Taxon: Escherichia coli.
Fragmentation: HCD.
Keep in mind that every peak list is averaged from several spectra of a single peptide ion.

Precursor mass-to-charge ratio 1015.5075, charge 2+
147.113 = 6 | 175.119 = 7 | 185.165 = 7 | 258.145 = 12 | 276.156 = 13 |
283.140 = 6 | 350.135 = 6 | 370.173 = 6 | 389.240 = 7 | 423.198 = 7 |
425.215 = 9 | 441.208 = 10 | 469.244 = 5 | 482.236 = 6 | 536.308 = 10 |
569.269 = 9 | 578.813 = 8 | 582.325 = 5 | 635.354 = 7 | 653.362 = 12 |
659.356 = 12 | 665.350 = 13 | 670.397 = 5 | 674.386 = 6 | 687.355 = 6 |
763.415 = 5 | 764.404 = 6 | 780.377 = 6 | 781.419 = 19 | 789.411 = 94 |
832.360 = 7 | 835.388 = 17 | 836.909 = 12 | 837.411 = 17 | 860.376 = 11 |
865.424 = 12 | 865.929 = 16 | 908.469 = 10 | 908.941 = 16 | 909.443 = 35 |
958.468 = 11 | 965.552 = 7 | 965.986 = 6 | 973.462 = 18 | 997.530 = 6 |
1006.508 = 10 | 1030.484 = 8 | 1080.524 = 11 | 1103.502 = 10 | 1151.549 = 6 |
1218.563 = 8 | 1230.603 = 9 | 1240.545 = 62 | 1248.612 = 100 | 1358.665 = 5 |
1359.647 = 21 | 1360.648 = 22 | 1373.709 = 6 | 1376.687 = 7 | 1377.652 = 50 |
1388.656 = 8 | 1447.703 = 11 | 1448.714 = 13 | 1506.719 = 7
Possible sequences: {"VLSGPQAQ[Deamidated]PAGDKDEFIEK": "98%"}
Modified residues: deamidation on Q8; Formula: C89H140N22O32; Intensity explained: 45%; Cleavages seen: 14 of 18; Order taken from the database: V1-L2, S3-G4, P5-Q6, G11-D12
Peak annotations: 147.113 = y1, 185.165 = a2, 258.145 = y2-H2O, 276.156 = y2, 283.140 = int GPQ, 370.173 = int SGPQ, 389.240 = y3, 469.244 = int PAGDK, 536.308 = y4, 582.325 = b6, 635.354 = b7-H2O, 653.362 = b7, 665.350 = y5, 764.404 = b8-H2O, 780.377 = y6, 837.411 = y15^2, 908.469 = y7, 909.443 = y17^2, 1006.508 = parent-H2O^2, 1080.524 = y9, 1151.549 = y10, 1230.603 = y11-H2O, 1248.612 = y11, 1359.647 = y12-H2O, 1360.648 = y12-H2O 13C, 1377.652 = y12